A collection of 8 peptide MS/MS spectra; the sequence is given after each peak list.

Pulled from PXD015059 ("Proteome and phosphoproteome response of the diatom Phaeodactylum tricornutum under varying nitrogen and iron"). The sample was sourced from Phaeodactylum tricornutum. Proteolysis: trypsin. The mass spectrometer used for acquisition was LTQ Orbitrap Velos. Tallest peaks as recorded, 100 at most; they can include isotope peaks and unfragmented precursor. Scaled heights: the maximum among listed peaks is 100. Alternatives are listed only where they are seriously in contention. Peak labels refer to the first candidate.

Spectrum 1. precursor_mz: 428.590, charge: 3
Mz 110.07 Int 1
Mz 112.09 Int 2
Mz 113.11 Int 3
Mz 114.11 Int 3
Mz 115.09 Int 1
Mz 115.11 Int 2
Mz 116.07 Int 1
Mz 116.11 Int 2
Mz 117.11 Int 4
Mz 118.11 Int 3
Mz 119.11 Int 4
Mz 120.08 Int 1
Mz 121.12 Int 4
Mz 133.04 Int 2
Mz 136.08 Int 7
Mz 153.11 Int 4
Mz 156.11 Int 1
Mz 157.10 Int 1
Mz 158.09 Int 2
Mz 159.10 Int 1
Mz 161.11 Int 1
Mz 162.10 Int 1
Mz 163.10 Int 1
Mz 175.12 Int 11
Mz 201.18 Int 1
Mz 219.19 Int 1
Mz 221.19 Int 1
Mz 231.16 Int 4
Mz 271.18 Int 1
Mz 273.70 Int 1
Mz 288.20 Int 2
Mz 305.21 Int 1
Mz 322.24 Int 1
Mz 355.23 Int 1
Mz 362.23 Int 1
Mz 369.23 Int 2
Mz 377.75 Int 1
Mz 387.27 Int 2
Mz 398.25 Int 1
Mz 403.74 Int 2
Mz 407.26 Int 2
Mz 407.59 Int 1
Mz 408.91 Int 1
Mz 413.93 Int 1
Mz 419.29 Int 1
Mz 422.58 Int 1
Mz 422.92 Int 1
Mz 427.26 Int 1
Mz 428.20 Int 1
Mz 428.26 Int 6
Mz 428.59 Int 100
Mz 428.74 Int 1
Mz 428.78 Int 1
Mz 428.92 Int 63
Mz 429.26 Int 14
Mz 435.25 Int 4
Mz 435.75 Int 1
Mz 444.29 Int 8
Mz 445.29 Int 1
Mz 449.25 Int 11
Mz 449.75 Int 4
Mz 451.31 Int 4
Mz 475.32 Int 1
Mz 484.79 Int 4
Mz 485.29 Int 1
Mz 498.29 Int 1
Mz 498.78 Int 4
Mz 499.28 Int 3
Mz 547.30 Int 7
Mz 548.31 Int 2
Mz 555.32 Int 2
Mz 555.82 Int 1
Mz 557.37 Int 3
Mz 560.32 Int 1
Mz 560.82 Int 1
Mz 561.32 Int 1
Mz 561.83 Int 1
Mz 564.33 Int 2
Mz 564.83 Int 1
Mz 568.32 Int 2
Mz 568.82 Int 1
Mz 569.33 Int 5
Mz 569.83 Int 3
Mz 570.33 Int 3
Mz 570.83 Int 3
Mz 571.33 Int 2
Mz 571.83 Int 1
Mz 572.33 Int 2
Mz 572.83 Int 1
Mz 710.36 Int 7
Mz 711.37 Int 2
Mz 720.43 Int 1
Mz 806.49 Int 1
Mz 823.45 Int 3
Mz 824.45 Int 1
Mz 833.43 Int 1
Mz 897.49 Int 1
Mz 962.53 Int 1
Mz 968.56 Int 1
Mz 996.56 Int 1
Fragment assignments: y1 +R (175.12), y2 +L (288.20), y3 +V (387.27), y4 +C[Carbamidomethyl] (547.30), y5 +Y (710.36), y6 +I (823.45), b1(2+) +[iTRAQ8plex]-R (231.16), b3(2+) +IY (369.23), b4 +C[Carbamidomethyl] (897.49), b4(2+) (449.25), b5 +V (996.56), b5(2+) (498.78), b6(2+) +L (555.32), y1-17 (158.09), y2-17 (271.18), b2-17 (557.37), b3-17 (720.43), a5 (968.56), prec-18(3+) (422.58), prec(3+) (428.59), immonium R-17 (112.09), immonium C(cam) (133.04), immonium Y (136.08), reporter (113.11), reporter (114.11), reporter (115.11), reporter (116.11), reporter (117.11), reporter (118.11), reporter (119.11), reporter (121.12), prec-18(3+) isotope (422.92), prec(3+) isotope (428.92), prec(3+) 2nd isotope (429.26), b4(2+) isotope (449.75), b5(2+) isotope (499.28), y4 isotope (548.31), b6(2+) isotope (555.82), y5 isotope (711.37), y6 isotope (824.45)
Candidate peptides:
1. [iTRAQ8plex]-RIYC[Carbamidomethyl]VLR, probability 99%
Theoretical neutral mass: 1282.7487 Da
Intensity explained: 75%

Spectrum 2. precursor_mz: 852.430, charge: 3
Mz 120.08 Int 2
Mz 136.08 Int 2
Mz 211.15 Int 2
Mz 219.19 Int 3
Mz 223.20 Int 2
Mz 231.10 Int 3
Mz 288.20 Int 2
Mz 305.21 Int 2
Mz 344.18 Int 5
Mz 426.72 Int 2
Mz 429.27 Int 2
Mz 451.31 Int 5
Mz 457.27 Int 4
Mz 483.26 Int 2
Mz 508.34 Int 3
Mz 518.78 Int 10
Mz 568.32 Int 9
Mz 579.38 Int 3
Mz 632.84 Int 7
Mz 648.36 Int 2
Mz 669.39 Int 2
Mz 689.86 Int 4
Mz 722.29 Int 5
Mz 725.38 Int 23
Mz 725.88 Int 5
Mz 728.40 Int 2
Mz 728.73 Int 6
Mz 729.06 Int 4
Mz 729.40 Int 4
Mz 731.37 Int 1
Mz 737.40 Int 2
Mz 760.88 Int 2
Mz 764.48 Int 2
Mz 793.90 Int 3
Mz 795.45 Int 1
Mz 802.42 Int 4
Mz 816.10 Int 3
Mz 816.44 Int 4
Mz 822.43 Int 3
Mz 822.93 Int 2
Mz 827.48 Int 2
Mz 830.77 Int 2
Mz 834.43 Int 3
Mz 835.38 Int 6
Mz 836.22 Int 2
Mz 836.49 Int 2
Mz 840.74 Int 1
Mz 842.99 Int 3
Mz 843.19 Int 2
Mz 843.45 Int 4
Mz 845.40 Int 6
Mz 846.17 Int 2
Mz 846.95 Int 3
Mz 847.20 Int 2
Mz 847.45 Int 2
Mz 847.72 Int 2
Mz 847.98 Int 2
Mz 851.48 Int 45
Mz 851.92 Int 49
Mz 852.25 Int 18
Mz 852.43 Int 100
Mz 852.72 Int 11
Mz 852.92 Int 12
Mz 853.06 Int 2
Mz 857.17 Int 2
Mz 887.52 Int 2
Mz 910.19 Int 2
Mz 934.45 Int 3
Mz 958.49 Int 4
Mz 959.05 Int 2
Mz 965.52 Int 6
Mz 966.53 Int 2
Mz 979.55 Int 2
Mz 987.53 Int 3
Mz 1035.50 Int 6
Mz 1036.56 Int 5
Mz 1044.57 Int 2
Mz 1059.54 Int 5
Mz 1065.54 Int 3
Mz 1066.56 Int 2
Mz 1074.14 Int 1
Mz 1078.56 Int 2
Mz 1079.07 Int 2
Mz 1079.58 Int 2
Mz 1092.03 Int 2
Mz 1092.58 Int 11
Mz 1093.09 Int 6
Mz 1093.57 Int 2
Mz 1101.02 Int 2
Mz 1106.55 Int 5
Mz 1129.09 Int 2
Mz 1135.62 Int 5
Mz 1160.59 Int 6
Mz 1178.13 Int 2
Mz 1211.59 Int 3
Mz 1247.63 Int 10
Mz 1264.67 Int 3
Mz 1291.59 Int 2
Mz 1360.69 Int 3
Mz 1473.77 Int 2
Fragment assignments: y6 (722.29), y7 +L (835.38), y8 +V (934.45), y9 +T (1035.50), y10 +A (1106.55), y12 +NA (1291.59), b6 (965.52), b7 +A (1036.56), b8 +V (1135.62), b9 +E (1264.67), b5-18 (834.43), b10-18 (1360.69), prec(3+) (852.43), b6 isotope (966.53)
Candidate peptides:
1. [iTRAQ8plex]-AEEAFIAVENAATVLSEEDSR, probability 99%
Theoretical neutral mass: 2554.2705 Da
Intensity explained: 28%

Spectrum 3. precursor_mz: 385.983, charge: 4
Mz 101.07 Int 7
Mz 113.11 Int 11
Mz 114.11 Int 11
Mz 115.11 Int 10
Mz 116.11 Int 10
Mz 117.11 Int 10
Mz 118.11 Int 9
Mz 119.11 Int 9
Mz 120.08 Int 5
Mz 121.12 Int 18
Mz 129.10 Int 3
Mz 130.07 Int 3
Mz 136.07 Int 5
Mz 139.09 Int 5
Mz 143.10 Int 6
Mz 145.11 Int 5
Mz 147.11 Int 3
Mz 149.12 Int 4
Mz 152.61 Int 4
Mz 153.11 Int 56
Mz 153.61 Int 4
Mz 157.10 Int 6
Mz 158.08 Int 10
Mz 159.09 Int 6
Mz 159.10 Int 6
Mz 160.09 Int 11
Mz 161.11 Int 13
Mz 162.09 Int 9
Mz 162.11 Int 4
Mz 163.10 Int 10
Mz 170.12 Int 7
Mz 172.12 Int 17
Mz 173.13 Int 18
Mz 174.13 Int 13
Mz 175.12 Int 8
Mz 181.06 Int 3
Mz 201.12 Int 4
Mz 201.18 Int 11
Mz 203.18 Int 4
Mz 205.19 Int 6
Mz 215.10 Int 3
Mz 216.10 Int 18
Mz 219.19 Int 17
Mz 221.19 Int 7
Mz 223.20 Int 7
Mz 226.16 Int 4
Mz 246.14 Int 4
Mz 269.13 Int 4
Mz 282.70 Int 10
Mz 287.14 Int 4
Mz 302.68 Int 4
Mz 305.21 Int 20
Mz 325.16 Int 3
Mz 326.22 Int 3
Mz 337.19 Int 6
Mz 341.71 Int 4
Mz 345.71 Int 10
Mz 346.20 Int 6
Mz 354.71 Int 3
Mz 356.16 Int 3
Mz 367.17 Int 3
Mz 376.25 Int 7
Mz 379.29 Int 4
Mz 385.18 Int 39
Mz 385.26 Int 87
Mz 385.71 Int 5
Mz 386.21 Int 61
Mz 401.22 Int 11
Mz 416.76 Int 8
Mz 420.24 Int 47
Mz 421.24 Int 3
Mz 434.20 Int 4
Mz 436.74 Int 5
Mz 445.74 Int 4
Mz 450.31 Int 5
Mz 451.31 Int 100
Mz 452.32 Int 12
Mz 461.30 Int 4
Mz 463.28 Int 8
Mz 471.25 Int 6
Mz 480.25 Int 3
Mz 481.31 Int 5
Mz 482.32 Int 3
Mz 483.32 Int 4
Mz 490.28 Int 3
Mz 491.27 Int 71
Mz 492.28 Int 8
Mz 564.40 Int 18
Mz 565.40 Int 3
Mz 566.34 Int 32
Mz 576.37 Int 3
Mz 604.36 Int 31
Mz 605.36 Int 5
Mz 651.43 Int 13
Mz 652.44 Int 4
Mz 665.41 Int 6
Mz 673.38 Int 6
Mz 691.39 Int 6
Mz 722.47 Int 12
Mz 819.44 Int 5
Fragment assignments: y1 +K[iTRAQ8plex] (451.31), y1(2+) (226.16), y2 +L (564.40), y2(2+) (282.70), y3 +S (651.43), y3(2+) (326.22), y4 +A (722.47), b1 +[iTRAQ8plex]-D (420.24), b2 +A (491.27), b3 +L (604.36), b4 +S (691.39), b5 +Q (819.44), y5-18(2+) (416.76), b4-18 (673.38), a2 (463.28), a3 (576.37), internal-SQA (287.14), immonium Q (101.07), cleaved tag (305.21), reporter (113.11), reporter (114.11), reporter (115.11), reporter (116.11), reporter (117.11), reporter (118.11), reporter (119.11), reporter (121.12), b1 isotope (421.24), y1 isotope (452.32), b2 isotope (492.28), b3 isotope (605.36), y3 isotope (652.44)
Candidate peptides:
1. [iTRAQ8plex]-DALSQASLK[iTRAQ8plex], probability 99%
Theoretical neutral mass: 1539.9082 Da
Intensity explained: 42%

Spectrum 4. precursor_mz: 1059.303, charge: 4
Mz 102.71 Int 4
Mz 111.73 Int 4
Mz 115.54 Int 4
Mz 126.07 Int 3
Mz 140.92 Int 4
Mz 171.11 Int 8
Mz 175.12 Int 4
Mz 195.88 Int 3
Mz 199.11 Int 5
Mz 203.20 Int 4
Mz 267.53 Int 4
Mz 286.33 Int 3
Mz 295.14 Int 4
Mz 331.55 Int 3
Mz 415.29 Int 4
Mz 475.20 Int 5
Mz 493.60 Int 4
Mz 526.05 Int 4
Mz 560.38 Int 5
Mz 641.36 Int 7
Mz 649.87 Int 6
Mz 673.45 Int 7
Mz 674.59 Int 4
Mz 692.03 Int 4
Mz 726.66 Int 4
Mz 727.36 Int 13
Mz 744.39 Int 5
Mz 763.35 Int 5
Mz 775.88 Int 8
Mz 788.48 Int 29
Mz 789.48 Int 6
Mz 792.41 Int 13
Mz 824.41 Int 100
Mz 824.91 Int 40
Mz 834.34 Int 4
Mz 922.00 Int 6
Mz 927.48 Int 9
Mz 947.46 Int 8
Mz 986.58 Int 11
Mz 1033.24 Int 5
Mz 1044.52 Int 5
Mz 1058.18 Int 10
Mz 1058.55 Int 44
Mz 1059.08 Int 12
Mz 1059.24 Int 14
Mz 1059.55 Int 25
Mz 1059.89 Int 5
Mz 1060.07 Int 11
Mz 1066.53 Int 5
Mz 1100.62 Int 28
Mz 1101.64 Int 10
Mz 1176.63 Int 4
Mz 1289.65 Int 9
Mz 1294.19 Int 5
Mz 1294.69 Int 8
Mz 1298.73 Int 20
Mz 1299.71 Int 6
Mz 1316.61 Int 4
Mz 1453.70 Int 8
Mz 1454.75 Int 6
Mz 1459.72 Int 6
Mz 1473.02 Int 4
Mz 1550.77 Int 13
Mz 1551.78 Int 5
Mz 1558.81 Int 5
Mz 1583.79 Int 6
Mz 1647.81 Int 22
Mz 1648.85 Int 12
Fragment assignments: y1 +R (175.12), y8 (927.48), y13 (1453.70), y13(2+) (727.36), y14 +P (1550.77), y14(2+) (775.88), y15 +P (1647.81), y15(2+) (824.41), b3 +[iTRAQ8plex]-AIA (560.38), b4 +L (673.45), b5 +D (788.48), b7 +PT (986.58), b8 +N (1100.62), b10 +PT (1298.73), y15-64(2+) (792.41), y27-18(2+) (1459.72), y29-18(2+) (1558.81), internal-PT-28 (171.11), internal-PT (199.11), b5 isotope (789.48), y15(2+) isotope (824.91), b8 isotope (1101.64), y14 isotope (1551.78)
Candidate peptides:
1. [iTRAQ8plex]-AIALDPTNPTPYVNAAM[Oxidation]AILQTPPPPGQM[Oxidation]PDAQEVIR, probability 90%
Theoretical neutral mass: 4233.1757 Da
Intensity explained: 55%

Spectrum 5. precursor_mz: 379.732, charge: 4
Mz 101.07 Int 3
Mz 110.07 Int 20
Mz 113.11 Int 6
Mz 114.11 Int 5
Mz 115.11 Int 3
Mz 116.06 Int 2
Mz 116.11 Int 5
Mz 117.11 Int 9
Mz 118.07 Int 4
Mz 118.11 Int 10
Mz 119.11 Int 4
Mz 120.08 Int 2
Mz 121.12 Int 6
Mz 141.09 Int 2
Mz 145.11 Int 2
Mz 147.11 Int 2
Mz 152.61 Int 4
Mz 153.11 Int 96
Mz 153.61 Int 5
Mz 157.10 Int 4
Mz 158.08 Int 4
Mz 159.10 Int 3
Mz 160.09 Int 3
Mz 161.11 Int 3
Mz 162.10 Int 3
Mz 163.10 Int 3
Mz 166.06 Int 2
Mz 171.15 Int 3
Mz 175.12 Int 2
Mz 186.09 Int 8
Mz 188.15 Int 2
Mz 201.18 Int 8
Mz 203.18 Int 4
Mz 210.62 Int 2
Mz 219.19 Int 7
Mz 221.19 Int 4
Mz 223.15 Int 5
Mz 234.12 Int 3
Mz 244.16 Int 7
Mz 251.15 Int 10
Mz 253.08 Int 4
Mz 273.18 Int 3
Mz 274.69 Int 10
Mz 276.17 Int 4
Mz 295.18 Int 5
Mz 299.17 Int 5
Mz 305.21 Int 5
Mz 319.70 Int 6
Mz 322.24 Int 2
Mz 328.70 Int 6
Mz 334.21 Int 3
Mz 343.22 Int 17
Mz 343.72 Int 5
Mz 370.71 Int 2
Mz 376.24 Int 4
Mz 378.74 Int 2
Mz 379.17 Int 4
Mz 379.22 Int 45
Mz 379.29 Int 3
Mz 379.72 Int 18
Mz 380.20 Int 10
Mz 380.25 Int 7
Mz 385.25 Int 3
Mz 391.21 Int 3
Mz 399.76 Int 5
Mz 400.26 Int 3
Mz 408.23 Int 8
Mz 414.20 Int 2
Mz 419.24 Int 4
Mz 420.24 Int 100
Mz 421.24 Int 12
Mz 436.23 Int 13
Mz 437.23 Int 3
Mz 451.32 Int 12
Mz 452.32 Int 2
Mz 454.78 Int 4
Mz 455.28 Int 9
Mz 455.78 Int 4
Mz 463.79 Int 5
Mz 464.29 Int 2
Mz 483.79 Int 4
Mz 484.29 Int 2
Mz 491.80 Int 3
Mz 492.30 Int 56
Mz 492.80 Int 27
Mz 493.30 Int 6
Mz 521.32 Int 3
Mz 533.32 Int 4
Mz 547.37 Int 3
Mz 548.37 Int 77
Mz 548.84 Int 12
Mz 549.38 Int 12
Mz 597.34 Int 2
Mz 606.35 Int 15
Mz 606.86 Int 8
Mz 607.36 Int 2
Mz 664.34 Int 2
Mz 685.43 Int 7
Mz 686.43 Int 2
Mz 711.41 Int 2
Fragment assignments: y1 +K[iTRAQ8plex] (451.32), y2 +P (548.37), y2(2+) (274.69), y3 +H (685.43), y3(2+) (343.22), y4(2+) +L (399.76), y5(2+) +Q (463.79), y6(2+) +G (492.30), y7(2+) +L (548.84), b1 +[iTRAQ8plex]-D (420.24), b2 +L (533.32), y5-17(2+) (455.28), y6-17(2+) (483.79), internal-GQ (186.09), internal-LH-28 (223.15), internal-LH (251.15), internal-LGQ (299.17), internal-GQLH (436.23), immonium Q (101.07), immonium H (110.07), cleaved tag (305.21), reporter (113.11), reporter (114.11), reporter (115.11), reporter (116.11), reporter (117.11), reporter (118.11), reporter (119.11), reporter (121.12), y3(2+) isotope (343.72), y4(2+) isotope (400.26), b1 isotope (421.24), internal-GQLH isotope (437.23), y1 isotope (452.32), y5-17(2+) isotope (455.78), y5(2+) isotope (464.29), y6-17(2+) isotope (484.29), y6(2+) isotope (492.80), y6(2+) 2nd isotope (493.30), y3 isotope (686.43)
Candidate peptides:
1. [iTRAQ8plex]-DLGQLHPK[iTRAQ8plex], probability 99%
Theoretical neutral mass: 1514.9030 Da
Intensity explained: 56%

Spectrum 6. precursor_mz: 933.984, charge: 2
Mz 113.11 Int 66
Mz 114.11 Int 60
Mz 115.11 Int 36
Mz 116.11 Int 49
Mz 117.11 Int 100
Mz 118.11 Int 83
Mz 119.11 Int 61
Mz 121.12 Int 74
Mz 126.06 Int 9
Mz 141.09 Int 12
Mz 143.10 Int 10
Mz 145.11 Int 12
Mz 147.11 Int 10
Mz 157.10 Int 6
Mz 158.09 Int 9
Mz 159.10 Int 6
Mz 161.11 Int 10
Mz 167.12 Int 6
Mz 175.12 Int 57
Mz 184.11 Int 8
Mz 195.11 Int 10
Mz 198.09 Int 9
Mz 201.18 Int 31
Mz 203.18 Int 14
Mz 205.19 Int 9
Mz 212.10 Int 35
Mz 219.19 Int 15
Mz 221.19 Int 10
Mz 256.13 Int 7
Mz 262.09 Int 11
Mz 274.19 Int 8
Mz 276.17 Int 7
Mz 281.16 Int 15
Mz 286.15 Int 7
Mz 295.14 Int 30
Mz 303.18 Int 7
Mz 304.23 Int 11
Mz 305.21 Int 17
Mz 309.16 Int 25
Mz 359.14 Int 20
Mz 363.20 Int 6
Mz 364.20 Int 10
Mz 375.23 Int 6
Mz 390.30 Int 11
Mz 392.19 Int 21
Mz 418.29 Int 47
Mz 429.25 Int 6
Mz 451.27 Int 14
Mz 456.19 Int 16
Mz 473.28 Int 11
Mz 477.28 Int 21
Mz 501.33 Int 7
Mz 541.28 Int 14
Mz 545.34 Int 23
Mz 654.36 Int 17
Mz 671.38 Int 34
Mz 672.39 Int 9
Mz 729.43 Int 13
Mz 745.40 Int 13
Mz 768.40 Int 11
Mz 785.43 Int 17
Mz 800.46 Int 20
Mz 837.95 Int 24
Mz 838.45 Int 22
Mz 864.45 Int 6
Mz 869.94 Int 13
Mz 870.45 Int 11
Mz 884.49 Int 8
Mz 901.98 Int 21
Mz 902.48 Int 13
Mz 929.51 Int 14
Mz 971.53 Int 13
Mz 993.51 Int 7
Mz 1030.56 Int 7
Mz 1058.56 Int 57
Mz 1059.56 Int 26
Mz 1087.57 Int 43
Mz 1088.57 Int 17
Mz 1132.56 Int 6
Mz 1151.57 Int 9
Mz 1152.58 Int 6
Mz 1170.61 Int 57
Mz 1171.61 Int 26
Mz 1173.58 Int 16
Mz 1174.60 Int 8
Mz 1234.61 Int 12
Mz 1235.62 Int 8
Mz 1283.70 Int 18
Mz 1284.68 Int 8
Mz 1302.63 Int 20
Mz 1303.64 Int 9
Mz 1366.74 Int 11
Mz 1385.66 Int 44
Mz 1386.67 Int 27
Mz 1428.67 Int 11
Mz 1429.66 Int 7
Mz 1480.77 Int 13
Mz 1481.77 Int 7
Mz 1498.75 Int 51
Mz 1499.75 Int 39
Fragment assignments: y1 +R (175.12), y3 +GA (303.18), y5 +GL (473.28), y7 +PT (671.38), y8 +N (785.43), y9 +V (884.49), y10 +S (971.53), y11 +S (1058.56), y12 +D (1173.58), y13 +E (1302.63), b1 +[iTRAQ8plex]-L (418.29), y1-17 (158.09), y3-17 (286.15), y7-17 (654.36), y8-17 (768.40), y14-64 (1385.66), b4-64 (745.40), a1 (390.30), prec-64(2+) (901.98), internal-PTG (256.13), cleaved tag (305.21), reporter (113.11), reporter (114.11), reporter (115.11), reporter (116.11), reporter (117.11), reporter (118.11), reporter (119.11), reporter (121.12), prec-64(2+) isotope (902.48), y11 isotope (1059.56), y13 isotope (1303.64), y14-64 isotope (1386.67)
Candidate peptides:
1. [iTRAQ8plex]-LM[Oxidation]EDSSVNPTGLGAR, probability 99%
Theoretical neutral mass: 1865.9460 Da
Intensity explained: 51%

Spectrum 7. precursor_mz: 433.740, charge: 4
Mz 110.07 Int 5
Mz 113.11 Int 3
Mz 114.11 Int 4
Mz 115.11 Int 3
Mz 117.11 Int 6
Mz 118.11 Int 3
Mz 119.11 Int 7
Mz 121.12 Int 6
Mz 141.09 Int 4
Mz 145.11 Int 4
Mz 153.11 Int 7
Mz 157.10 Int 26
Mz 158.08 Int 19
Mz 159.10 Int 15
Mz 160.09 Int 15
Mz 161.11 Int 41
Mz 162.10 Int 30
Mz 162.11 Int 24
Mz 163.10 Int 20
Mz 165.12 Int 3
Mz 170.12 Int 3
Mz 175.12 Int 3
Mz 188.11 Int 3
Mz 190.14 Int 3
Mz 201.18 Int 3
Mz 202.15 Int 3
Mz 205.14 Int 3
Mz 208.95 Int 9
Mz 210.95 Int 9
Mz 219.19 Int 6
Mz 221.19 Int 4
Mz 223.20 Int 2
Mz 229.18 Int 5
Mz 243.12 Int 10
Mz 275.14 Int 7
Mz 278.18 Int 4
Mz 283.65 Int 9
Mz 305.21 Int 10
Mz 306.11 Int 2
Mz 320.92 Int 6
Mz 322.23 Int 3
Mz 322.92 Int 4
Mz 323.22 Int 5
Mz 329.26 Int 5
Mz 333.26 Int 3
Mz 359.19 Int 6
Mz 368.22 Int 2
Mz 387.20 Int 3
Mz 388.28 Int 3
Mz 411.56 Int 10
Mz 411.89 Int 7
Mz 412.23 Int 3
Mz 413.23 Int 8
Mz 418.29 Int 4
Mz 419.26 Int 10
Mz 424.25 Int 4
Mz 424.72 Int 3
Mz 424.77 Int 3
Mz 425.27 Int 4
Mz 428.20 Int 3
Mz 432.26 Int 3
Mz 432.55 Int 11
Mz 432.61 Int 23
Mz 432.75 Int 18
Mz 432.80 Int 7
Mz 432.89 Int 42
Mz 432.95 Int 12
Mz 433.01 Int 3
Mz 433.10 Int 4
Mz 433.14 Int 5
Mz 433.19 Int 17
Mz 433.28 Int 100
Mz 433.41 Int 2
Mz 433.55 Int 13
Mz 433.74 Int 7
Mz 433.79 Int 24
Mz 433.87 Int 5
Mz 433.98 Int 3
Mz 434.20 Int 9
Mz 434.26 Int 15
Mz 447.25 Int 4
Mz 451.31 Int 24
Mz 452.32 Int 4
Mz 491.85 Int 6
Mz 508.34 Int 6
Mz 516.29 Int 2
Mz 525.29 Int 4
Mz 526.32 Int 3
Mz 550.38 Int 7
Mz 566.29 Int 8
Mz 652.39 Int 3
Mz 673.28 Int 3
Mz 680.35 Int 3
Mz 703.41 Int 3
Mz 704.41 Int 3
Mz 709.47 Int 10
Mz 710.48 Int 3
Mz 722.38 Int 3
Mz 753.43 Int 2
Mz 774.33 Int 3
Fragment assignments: y1 +K[iTRAQ8plex] (451.31), y2 +G (508.34), y4 +GS (652.39), y5 +T (753.43), b1 +[iTRAQ8plex]-N (419.26), b2 +M[Oxidation] (566.29), b4 +VG (722.38), y5-18(2+) (368.22), y7-18(2+) (447.25), y9-18(2+) (525.29), prec(4+) (433.74), reporter (113.11), reporter (114.11), reporter (115.11), reporter (117.11), reporter (118.11), reporter (119.11), reporter (121.12), y1 isotope (452.32)
Candidate peptides:
1. [iTRAQ8plex]-NM[Oxidation]VGVSATGSGK[iTRAQ8plex], probability 99%
Theoretical neutral mass: 1730.9446 Da
Intensity explained: 13%

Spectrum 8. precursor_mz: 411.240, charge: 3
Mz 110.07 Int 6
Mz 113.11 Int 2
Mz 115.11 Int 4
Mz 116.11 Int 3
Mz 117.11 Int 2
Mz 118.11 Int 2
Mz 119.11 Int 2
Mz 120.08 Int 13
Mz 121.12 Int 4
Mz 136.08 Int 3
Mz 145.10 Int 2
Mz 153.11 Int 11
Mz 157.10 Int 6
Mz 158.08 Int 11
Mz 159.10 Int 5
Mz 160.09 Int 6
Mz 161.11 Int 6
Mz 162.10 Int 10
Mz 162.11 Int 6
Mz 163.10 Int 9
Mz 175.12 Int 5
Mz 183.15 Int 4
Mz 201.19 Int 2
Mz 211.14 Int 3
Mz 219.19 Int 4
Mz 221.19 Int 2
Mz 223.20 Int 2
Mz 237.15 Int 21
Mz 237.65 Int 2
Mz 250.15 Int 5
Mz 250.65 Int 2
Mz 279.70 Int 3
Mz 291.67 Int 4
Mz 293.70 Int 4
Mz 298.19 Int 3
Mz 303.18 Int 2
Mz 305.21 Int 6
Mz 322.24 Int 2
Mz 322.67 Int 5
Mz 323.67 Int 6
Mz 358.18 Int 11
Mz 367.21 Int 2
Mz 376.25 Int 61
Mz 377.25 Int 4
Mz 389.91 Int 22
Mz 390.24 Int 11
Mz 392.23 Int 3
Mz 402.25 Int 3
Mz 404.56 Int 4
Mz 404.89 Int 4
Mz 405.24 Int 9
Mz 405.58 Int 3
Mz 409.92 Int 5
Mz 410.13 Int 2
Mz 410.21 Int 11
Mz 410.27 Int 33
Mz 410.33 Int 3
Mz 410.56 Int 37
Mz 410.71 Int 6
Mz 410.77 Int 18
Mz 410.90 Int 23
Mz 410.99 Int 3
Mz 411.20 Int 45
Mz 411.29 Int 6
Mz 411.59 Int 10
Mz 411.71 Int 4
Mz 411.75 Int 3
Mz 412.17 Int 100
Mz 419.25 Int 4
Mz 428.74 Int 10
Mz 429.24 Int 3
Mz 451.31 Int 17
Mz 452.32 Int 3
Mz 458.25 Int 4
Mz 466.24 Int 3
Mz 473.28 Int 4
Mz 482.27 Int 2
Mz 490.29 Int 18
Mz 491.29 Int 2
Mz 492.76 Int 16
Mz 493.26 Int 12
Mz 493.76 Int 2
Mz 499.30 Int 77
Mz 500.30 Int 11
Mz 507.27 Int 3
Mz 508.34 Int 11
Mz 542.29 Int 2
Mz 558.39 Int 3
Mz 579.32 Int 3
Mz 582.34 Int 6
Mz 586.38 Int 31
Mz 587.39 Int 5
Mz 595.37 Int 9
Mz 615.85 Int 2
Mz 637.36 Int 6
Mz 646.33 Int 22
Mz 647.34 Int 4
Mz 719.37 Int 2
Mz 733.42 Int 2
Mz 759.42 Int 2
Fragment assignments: y1 +R (175.12), y2 +Q (303.18), y3 +V (402.25), y4 +P (499.30), y4(2+) (250.15), y5 +M[Oxidation] (646.33), y5(2+) (323.67), y6 +I (759.42), y7(2+) +P (428.74), b1 +[iTRAQ8plex]-A (376.25), b3 +PI (586.38), b4 +M[Oxidation] (733.42), y4-17 (482.27), y5-64 (582.34), y5-64(2+) (291.67), a3 (558.39), prec-64(3+) (389.91), prec-18(3+) (405.24), internal-PI-28 (183.15), internal-PI (211.14), internal-PIM[Oxidation] (358.18), reporter (113.11), reporter (115.11), reporter (116.11), reporter (117.11), reporter (118.11), reporter (119.11), reporter (121.12), y4(2+) isotope (250.65), b1 isotope (377.25), prec-64(3+) isotope (390.24), prec-18(3+) isotope (405.58), y7(2+) isotope (429.24), y4 isotope (500.30), b3 isotope (587.39), y5 isotope (647.34)
Candidate peptides:
1. [iTRAQ8plex]-APIM[Oxidation]PVQR, probability 99%
Theoretical neutral mass: 1230.7061 Da
Intensity explained: 37%